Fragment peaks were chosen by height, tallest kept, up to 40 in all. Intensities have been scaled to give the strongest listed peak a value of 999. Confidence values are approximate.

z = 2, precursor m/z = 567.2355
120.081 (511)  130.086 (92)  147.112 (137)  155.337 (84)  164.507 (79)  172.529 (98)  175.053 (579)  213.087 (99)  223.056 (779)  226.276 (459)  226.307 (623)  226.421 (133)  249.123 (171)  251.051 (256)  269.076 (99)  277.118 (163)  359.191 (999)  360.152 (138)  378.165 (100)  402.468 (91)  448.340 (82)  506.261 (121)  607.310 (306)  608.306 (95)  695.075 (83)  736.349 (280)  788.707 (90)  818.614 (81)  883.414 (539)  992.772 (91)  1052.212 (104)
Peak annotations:
- 147.112: y1+ +K
- 359.191: y3+ +PD
- 506.261: y4+ +F
- 607.310: y5+ +T
- 736.349: y6+ +E
- 883.414: y7+ +F
- 251.051: b2+ +TC(+45.99)
- 130.086: y1-NH3+
- 223.056: a2+
- 213.087: int(PD)
- 249.123: int(TF)
- 277.118: int(FE)
- 360.152: int(FPD)
- 378.165: int(FET)
- 120.081: immonium F
Ranked matches:
  TC(+45.99)FETFPDK: near certain, 99%
Formula: C50H72N10O16S2
Theoretical neutral mass: 1132.4569 Da
Precursor mass error: -0.4 ppm
Intensity explained: 62%
Cleavages seen: 6 of 8
Protein match: Glycogen phosphorylase, brain form (PYGB, P11216)

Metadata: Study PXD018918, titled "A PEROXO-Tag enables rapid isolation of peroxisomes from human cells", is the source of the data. The biological material was derived from Homo sapiens. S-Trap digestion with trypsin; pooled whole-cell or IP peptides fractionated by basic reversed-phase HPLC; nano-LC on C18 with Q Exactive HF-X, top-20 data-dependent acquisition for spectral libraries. The sample: strain: HEK293T; material: whole-cell lysate; extract: none (whole-cell digest); pool: Control-PEROXO and HA-PEROXO cells combined, high pH fractionated. Protein digestion was performed with trypsin. Spectra were acquired on Q Exactive HF-X.